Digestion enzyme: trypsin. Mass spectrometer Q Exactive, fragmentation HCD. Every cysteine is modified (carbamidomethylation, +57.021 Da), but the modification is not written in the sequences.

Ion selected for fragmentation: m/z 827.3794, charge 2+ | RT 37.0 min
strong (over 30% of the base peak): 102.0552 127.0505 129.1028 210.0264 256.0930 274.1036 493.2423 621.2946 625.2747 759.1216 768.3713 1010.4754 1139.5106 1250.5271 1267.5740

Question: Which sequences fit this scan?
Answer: GSEIQENQFQQMSK (0.99)

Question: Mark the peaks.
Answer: y4 (493.2423) | y5 (621.2946) | y6 (768.3713) | y8 (1010.4754) | y9 (1139.5106) | y10 (1267.5740) | b3 (274.1036) | y1-18 (129.1028) | y10-17 (1250.5271) | y10-18^2 (625.2747) | b2-18 (127.0505) | b3-18 (256.0930) | imm E (102.0552)

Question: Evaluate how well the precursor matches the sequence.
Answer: The calculated m/z is 827.3805, so the error is -1.3 ppm.

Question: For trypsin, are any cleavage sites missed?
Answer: No missed sites.

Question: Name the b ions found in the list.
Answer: b3.

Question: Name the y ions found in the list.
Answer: y4, y5, y6, y8, y9 and y10.